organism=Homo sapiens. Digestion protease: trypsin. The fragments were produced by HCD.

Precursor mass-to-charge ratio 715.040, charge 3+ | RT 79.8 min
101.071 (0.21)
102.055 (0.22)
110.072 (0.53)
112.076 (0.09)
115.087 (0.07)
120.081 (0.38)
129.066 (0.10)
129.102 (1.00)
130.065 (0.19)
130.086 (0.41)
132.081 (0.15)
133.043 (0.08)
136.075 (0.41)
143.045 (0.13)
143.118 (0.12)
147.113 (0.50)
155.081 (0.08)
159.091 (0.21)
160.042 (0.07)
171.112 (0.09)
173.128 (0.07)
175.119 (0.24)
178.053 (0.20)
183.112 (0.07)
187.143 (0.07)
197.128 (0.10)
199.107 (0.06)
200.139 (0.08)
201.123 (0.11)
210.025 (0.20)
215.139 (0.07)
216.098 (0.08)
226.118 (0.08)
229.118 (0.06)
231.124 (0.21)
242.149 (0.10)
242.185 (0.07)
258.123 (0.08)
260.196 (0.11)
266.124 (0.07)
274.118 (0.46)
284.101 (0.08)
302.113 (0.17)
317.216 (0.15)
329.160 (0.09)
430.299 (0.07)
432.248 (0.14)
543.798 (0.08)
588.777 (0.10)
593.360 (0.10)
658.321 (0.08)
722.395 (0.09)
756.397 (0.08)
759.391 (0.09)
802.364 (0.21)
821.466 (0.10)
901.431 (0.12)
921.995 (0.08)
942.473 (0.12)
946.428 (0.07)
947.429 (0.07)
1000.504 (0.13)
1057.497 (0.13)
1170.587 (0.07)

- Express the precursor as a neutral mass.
  Multiplying (m/z − 1.00728) by 3 gives a neutral mass of 2142.098 Da.

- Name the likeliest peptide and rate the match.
  DWEENRVKHQVEYLGLK
Confidence: 99%

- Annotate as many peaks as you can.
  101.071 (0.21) Imm-Q
102.055 (0.22) Imm-E
110.072 (0.53) Imm-H
112.076 (0.09) unknown
115.087 (0.07) unknown
120.081 (0.38) unknown
129.066 (0.10) unknown
129.102 (1.00) y1-H2O
130.065 (0.19) unknown
130.086 (0.41) y1-NH3
132.081 (0.15) unknown
133.043 (0.08) unknown
136.075 (0.41) Imm-Y
143.045 (0.13) unknown
143.118 (0.12) unknown
147.113 (0.50) y1
155.081 (0.08) unknown
159.091 (0.21) Imm-W
160.042 (0.07) unknown
171.112 (0.09) unknown
173.128 (0.07) unknown
175.119 (0.24) unknown
178.053 (0.20) unknown
183.112 (0.07) unknown
187.143 (0.07) unknown
197.128 (0.10) unknown
199.107 (0.06) unknown
200.139 (0.08) unknown
201.123 (0.11) unknown
210.025 (0.20) unknown
215.139 (0.07) unknown
216.098 (0.08) unknown
226.118 (0.08) unknown
229.118 (0.06) unknown
231.124 (0.21) unknown
242.149 (0.10) unknown
242.185 (0.07) y2-H2O
258.123 (0.08) unknown
260.196 (0.11) y2
266.124 (0.07) unknown
274.118 (0.46) a2
284.101 (0.08) b2-H2O
302.113 (0.17) b2
317.216 (0.15) y3
329.160 (0.09) unknown
430.299 (0.07) y4
432.248 (0.14) unknown
543.798 (0.08) y9 2+
588.777 (0.10) b9-H2O 2+
593.360 (0.10) y5
658.321 (0.08) unknown
722.395 (0.09) y6
756.397 (0.08) unknown
759.391 (0.09) unknown
802.364 (0.21) unknown
821.466 (0.10) y7
901.431 (0.12) unknown
921.995 (0.08) unknown
942.473 (0.12) b15 2+
946.428 (0.07) unknown
947.429 (0.07) unknown
1000.504 (0.13) unknown
1057.497 (0.13) b8
1170.587 (0.07) unknown

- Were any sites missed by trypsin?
  Total missed: 2 (after R6 and K8).

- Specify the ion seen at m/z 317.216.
  m/z 317.216 is y3: the last 3 residues (GLK), charge 1+.

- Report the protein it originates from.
  Unconventional myosin-If (MYO1F, O00160), residues 595 to 611.